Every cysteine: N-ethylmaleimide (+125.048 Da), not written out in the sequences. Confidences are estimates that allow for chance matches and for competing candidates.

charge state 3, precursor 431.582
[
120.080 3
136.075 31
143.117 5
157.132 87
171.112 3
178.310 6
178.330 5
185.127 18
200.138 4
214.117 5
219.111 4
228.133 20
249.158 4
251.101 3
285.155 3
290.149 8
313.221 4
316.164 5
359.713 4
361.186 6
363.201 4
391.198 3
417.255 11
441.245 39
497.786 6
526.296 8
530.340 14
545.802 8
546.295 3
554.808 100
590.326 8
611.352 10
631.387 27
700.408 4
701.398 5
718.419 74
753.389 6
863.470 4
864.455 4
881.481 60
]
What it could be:
1. ALGGIYSTLNRK - 99%
Modifications: none; Elemental formula: C57H97N17O17; Intensity explained: 89%; Cleavages seen: 9 of 11; Observed mass: 1291.724 Da; Cleavage: one end was not made by the enzyme; Order taken from the database: N10-K12
Fragment matches: y10²⁺ 554.808, a2 157.132, y6 718.419, y7 881.481, y7²⁺ 441.245, immonium Y 136.075, y5 631.387, internal-LN 228.133, b2 185.127, y4 530.340, y3 417.255, y11²⁺ 611.352, y10-H2O²⁺ 545.802, y9²⁺ 526.296, y8²⁺ 497.786, y6-NH3 701.398, internal-LG-CO 143.117, y6²⁺ 359.713, internal-LN-CO 200.138, y7-NH3 864.455, y7-H2O 863.470, y6-H2O 700.408, y10-NH3²⁺ 546.295, internal-LG 171.112, internal-GGIY 391.198, internal-YS 251.101

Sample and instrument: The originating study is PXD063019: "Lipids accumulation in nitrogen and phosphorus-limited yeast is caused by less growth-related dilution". Species in the dataset: Yarrowia lipolytica and Rhodotorula toruloides. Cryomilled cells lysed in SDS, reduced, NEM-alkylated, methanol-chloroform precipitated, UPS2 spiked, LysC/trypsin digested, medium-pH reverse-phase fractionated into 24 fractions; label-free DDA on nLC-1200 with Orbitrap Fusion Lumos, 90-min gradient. Sample conditions: strain: IFO0880; material: cells; method: label-free data-dependent acquisition, Orbitrap Fusion Lumos. Proteolysis: trypsin. Fragmentation technique: HCD.